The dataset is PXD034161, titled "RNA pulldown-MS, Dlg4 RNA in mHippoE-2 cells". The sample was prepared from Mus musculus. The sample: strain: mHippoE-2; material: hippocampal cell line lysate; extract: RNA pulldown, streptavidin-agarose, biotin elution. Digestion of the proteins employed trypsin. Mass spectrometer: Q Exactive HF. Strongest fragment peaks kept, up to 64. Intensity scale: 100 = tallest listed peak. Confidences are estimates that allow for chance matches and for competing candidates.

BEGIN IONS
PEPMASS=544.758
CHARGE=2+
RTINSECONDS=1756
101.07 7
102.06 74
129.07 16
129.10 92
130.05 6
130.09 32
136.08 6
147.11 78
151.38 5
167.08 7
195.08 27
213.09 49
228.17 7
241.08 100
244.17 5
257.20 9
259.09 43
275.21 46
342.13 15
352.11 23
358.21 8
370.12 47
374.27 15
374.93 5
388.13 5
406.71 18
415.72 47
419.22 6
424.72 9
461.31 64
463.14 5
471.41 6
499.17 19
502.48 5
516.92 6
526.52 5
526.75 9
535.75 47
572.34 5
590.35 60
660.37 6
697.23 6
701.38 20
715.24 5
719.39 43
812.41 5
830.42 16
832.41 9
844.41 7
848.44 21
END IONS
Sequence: [Gln->pyro-Glu]-QEEEESVKK, probability 99%
Mods: cyclisation to pyroglutamate on the N-terminus
Elemental formula: C45H73N11O20
Theoretical neutral mass: 1087.5033 Da
Cleavages seen: 7 of 8
Protein's organism: Mus musculus
Stretches of unproven order: Q1-E2
Identified fragments:
| m/z | ion |
|---|---|
| 147.11 | y1 |
| 275.21 | y2 |
| 374.27 | y3 |
| 461.31 | y4 |
| 590.35 | y5 |
| 719.39 | y6 |
| 848.44 | y7 |
| 424.72 | y7++ |
| 241.08 | b2 |
| 370.12 | b3 |
| 499.17 | b4 |
| 715.24 | b6 |
| 129.10 | y1-H2O |
| 130.09 | y1-NH3 |
| 257.20 | y2-H2O |
| 572.34 | y5-H2O |
| 701.38 | y6-H2O |
| 830.42 | y7-H2O |
| 415.72 | y7-H2O++ |
| 352.11 | b3-H2O |
| 697.23 | b6-H2O |
| 213.09 | a2 |
| 342.13 | a3 |
| 535.75 | prec-H2O++ |
| 228.17 | internal VK |
| 259.09 | internal EE |
| 388.13 | internal EEE |
| 101.07 | Q immonium |
| 102.06 | E immonium |